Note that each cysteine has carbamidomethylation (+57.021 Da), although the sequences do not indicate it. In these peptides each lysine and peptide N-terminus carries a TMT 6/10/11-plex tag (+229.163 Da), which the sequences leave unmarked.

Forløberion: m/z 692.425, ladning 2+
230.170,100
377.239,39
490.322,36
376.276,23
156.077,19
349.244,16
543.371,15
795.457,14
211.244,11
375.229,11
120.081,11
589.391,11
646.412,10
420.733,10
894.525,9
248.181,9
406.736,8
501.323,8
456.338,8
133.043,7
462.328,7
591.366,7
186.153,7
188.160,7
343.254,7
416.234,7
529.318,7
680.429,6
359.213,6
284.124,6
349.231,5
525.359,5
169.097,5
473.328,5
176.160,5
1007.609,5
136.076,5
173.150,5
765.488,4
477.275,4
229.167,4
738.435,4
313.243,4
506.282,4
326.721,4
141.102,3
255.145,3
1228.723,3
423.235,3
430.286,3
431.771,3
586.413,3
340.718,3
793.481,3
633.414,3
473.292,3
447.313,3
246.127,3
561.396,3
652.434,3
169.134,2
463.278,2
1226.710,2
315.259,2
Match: FLVGFTNK - 99%
Modifications: only the fixed ones | Chemical formula: C61[13C]8H108N12[15N]2O15 | Theoretical neutral mass: 1382.8328 Da | Explained intensity: 54% | Bond coverage: 7 of 7 | Source protein: Translocon-associated protein subunit alpha (Ssr1, Q9CY50) | Position in protein: 103-110 | Protein's organism: Mus musculus | Neutral mass: 1382.835 Da
Labelled peaks:
230.170,100 [tag ion]
377.239,39 [b1]
490.322,36 [b2]
376.276,23 [y1]
156.077,19 [n/a]
349.244,16 [a1]
543.371,15 [n/a]
795.457,14 [y5]
211.244,11 [n/a]
375.229,11 [n/a]
120.081,11 [imm F]
589.391,11 [b3]
646.412,10 [b4]
420.733,10 [n/a]
894.525,9 [b6]
248.181,9 [n/a]
406.736,8 [n/a]
501.323,8 [n/a]
456.338,8 [n/a]
133.043,7 [n/a]
462.328,7 [a2]
591.366,7 [y3]
186.153,7 [n/a]
188.160,7 [n/a]
343.254,7 [n/a]
416.234,7 [n/a]
529.318,7 [n/a]
680.429,6 [n/a]
359.213,6 [n/a]
284.124,6 [n/a]
349.231,5 [n/a]
525.359,5 [n/a]
169.097,5 [n/a]
473.328,5 [n/a]
176.160,5 [n/a]
1007.609,5 [y7]
136.076,5 [n/a]
173.150,5 [n/a]
765.488,4 [a5]
477.275,4 [n/a]
229.167,4 [n/a]
738.435,4 [y4]
313.243,4 [n/a]
506.282,4 [n/a]
326.721,4 [n/a]
141.102,3 [n/a]
255.145,3 [n/a]
1228.723,3 [n/a]
423.235,3 [n/a]
430.286,3 [n/a]
431.771,3 [n/a]
586.413,3 [n/a]
340.718,3 [n/a]
793.481,3 [b5]
633.414,3 [n/a]
473.292,3 [y2-NH3]
447.313,3 [n/a]
246.127,3 [n/a]
561.396,3 [a3]
652.434,3 [n/a]
169.134,2 [n/a]
463.278,2 [n/a]
1226.710,2 [n/a]
315.259,2 [n/a]

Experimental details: Organism: Mus musculus. The sample: material: liver. Protein digestion was performed with trypsin. Mass spectrometer used: Q Exactive HF.